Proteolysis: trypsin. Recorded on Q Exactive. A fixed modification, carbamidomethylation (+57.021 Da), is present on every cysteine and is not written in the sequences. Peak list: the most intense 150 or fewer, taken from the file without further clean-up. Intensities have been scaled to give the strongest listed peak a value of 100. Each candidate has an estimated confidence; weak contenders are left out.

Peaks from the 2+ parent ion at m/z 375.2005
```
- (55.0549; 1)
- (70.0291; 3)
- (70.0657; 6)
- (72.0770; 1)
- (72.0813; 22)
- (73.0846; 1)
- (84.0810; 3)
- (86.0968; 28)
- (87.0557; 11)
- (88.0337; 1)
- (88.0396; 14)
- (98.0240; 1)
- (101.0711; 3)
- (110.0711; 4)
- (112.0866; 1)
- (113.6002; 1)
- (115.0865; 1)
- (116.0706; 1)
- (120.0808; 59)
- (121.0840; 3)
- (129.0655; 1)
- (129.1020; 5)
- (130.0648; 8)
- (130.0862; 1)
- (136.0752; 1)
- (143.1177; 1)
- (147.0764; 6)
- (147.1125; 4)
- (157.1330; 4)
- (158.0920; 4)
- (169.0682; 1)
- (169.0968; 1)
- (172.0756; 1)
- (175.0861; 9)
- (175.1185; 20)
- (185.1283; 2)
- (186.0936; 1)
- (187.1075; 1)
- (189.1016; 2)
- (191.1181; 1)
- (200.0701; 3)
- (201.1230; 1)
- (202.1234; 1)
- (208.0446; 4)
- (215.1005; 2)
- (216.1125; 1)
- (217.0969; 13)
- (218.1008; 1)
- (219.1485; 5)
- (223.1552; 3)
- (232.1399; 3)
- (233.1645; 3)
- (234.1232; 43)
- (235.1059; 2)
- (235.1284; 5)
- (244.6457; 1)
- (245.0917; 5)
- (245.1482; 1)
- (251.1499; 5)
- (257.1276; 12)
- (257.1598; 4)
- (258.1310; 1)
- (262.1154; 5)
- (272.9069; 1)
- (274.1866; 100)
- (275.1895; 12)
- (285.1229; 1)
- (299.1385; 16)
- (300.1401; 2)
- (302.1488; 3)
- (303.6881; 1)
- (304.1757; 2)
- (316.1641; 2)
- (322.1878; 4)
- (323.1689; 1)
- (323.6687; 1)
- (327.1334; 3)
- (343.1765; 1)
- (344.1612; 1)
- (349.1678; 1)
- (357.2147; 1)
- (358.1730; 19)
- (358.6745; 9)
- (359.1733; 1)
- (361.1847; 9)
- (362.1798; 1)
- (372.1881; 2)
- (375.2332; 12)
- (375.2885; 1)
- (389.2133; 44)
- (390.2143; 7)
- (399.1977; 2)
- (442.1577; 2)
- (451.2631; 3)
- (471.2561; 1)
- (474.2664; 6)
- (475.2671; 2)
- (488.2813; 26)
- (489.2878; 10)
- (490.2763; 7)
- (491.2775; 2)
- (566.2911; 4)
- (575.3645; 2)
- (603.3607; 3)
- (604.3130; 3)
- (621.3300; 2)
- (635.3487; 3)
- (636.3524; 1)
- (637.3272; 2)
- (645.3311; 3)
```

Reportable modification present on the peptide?
No, nothing to report.

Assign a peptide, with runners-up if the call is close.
{"GAFLEGR": "almost certain, 98%"}

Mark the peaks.
175.1185 (y1), 232.1399 (y2), 361.1847 (y3), 474.2664 (y4), 621.3300 (y5), 129.0655 (b2), 389.2133 (b4), 158.0920 (y1-NH3), 604.3130 (y5-NH3), 101.0711 (a2), 86.0968 (immonium L/I), 112.0866 (immonium R-NH3), 120.0808 (immonium F), 121.0840 (immonium F 13C), 390.2143 (b4 13C), 475.2671 (y4 13C)

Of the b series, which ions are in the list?
b2 and b4.

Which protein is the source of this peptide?
Deoxyribose-phosphate aldolase (RAM_04500, A0A9R0NRN2), residues 167 to 173.

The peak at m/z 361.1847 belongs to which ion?
The identity of the m/z 361.1847 peak is y3: the last 3 residues (EGR), charge 1+.

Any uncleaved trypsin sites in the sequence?
None.